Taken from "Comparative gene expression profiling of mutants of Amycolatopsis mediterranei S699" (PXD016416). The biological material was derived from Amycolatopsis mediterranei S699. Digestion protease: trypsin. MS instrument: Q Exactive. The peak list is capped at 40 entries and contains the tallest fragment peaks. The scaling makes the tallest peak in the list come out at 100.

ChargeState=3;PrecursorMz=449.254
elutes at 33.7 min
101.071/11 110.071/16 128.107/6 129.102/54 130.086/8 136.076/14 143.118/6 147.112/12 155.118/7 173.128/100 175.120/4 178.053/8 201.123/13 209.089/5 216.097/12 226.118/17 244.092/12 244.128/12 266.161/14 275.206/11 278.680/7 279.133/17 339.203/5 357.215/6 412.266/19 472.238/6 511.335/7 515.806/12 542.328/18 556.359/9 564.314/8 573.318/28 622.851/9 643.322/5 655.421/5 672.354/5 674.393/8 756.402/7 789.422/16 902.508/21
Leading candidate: TVDKLDYVHKK (confident)
Modifications: none | Calculated monoisotopic mass: 1344.7402 Da | Explained intensity: 71% | Backbone bonds with an ion: 10 of 10 | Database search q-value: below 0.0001 | Source protein: Elongation factor G (fusA, A0A9R0NRC4) | Protein positions: 492-502 | Organism: Amycolatopsis mediterranei | Order taken from the database: none
Explained peaks:
mz,ion
173.128,a2
129.102,y1-H2O
573.318,y9²⁺
902.508,y7
412.266,y3
110.071,H immonium
789.422,y6
266.161,int HK
136.076,Y immonium
201.123,b2
147.112,y1
244.128,int DK
515.806,y8²⁺
275.206,y2
622.851,y10²⁺
130.086,y1-NH3
564.314,y9-H2O²⁺
674.393,y5
511.335,y4
357.215,int DKL
472.238,int DKLD
672.354,b6